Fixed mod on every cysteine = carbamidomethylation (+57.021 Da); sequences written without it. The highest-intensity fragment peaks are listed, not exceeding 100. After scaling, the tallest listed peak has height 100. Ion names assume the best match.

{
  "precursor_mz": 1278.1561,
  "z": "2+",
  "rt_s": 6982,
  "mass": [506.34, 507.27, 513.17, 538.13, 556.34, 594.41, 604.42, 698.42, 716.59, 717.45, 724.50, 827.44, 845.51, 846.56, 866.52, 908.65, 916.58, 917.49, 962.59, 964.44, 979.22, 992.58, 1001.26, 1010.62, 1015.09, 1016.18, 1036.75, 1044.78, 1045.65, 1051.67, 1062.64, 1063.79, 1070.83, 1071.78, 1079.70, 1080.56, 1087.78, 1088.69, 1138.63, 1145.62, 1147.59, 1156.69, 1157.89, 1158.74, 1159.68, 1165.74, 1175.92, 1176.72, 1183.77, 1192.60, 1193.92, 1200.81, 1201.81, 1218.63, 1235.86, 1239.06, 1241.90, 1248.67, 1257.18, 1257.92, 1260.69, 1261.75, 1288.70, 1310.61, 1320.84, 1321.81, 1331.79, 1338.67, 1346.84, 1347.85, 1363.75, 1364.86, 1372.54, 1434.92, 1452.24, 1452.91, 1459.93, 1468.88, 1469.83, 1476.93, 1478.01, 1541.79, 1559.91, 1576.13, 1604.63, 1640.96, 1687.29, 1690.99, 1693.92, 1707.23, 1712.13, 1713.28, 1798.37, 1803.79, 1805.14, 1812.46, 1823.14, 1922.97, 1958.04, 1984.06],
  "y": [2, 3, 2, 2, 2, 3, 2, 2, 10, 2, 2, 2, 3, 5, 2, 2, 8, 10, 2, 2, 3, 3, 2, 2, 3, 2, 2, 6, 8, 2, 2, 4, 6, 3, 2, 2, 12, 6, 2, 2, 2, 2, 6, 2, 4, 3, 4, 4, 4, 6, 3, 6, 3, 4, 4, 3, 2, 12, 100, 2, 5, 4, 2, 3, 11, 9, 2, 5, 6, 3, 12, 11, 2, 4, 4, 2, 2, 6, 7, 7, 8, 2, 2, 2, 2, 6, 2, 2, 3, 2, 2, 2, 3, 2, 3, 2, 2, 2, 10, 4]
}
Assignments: 1087.78 is y9, 1363.75 is y11, 1364.86 is y11 iso1, 716.59 is y6, 1478.01 is y12 iso1, 916.58 is y8, 1476.93 is y12, 1192.60 is b11, 1346.84 is y11-NH3, 1468.88 is b13, 1088.69 is y9 iso1, 1200.81 is y10, 1338.67 is b12-NH3, 1183.77 is y10-NH3, 1347.85 is y11-NH3 iso1, 1201.81 is y10 iso1, 1693.92 is b15-NH3, 845.51 is y7, 717.45 is y6 iso1, 1576.13 is y13, 1062.64 is b10-NH3, 724.50 is a7
Candidate: YSSFAPVNNVIYIK[Carbamyl]AEPTEELK
P(correct): 0.90
PTMs: carbamylation on K14 | Chemical formula: C117H179N27O37 | Theoretical neutral mass: 2554.2955 Da | Share of listed intensity explained: 26% | Cleavages seen: 8 of 21 | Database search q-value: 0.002 | From protein: Putative phosphoesterase YjcG (yjcG, O31629) | Observed mass: 2554.298 Da | Order not fixed by the main ion series: Y1-N9, P17-K22

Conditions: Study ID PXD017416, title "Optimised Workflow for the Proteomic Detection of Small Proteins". Sample species: Bacillus subtilis subsp. subtilis str. 168. Sample conditions: strain: 168 trp+; material: cells; extract: Lys-C digest; method: LTQ Orbitrap Elite, CID. Fragmentation type: CID. Fragment tolerance: 0.5 m/z.